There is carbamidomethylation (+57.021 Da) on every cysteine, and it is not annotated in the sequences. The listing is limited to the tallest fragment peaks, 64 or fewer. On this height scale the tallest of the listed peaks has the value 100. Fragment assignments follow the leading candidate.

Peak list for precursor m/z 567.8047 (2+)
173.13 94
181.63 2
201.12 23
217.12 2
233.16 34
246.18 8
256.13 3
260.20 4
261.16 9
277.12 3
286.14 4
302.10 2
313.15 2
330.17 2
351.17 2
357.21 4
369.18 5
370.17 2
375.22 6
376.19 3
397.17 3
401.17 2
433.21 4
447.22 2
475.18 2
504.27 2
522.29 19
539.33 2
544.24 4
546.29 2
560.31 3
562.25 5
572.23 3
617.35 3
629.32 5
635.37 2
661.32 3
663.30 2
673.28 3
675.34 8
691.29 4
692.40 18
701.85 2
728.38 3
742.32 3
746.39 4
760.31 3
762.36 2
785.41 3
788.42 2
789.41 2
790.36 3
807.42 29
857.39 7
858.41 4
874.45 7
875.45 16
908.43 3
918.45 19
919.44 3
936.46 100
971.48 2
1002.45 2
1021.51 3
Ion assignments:
260.20 y2
375.22 y3
504.27 y4
617.35 y5
746.39 y6
874.45 y7
1021.51 y8
261.16 b2
357.21 y3-18
728.38 y6-18
233.16 a2
Candidates: {"LFQELEDIK": "high"}
Precursor error: -1.8 ppm
Bonds covered: 7 of 8
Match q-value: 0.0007
Source protein: Protein DOP1 (DOP1, Q03921)
Species: Saccharomyces cerevisiae
Stretches of unproven order: I8-K9

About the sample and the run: This sample is of Saccharomyces cerevisiae origin. Sample details: strain: BY4741; material: isolated vacuoles; genotype: vps35 deletion; time: stationary phase. Digestion protease: trypsin. The measurements used Orbitrap Eclipse as the mass spectrometer and HCD for fragmentation.